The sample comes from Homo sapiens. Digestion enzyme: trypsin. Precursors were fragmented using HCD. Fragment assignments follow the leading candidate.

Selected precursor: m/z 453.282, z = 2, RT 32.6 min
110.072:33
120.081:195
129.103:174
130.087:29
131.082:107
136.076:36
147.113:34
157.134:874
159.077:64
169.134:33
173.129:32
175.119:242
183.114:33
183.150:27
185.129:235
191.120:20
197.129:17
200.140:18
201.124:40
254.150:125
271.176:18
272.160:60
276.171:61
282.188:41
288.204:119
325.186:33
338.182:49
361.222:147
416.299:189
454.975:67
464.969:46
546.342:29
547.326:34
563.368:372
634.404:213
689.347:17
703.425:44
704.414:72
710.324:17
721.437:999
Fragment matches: y1 = 175.119, y2 = 288.204, y3 = 416.299, y4 = 563.368, y4^2 = 282.188, y5 = 634.404, y6 = 721.437, y6^2 = 361.222, b2 = 185.129, b3 = 272.160, y2-NH3 = 271.176, y4-NH3 = 546.342, y6-H2O = 703.425, y6-NH3 = 704.414, b3-H2O = 254.150, b4-H2O = 325.186, a2 = 157.134, SA-CO internal = 131.082, SA internal = 159.077, LS-CO internal = 173.129, LS-H2O internal = 183.114, LS internal = 201.124, FK internal = 276.171, Imm-F = 120.081
Peptide: ALSAFKLR (0.99)
Mods: none; Calculated monoisotopic mass: 904.5494 Da; Explained intensity: 87%; Backbone bonds with an ion: 6 of 7; From protein: DNA polymerase epsilon subunit 2 (POLE2, P56282); Measured neutral mass: 904.549 Da